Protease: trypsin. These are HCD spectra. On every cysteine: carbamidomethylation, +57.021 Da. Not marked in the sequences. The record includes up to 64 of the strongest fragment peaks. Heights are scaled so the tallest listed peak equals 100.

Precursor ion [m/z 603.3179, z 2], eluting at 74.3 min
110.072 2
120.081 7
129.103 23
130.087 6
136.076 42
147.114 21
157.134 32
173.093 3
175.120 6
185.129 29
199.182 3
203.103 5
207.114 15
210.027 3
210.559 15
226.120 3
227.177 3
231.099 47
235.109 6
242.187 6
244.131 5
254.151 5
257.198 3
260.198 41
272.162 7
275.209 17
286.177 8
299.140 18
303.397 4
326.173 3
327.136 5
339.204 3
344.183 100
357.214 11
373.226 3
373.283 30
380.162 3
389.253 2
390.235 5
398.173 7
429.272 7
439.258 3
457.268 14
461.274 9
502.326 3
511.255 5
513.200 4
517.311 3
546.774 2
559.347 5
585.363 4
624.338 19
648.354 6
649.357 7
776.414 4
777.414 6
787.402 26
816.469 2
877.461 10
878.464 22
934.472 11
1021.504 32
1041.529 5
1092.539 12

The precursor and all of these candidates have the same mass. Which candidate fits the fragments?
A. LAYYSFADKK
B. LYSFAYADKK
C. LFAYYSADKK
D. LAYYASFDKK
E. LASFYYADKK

LASFYYADKK, listed as E.

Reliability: 99%
Peak identities: 147.114 y1; 275.209 y2; 390.235 y3; 461.274 y4; 624.338 y5; 787.402 y6; 934.472 y7; 1021.504 y8; 511.255 y8++; 1092.539 y9; 546.774 y9++; 185.129 b2; 272.162 b3; 129.103 y1-H2O; 130.087 y1-NH3; 257.198 y2-H2O; 254.151 b3-H2O; 157.134 a2; 380.162 int. SFY-H2O; 398.173 int. SFY; 513.200 int. YYAD; 120.081 F immonium; 136.076 Y immonium
Likely also present: YYTQMQTIR, 2+, precursor 602.30. Ions: 175.120 y1; 327.136 b2; 389.253 y3; 517.311 y4; 648.354 y5; 776.414 y6; 877.461 y7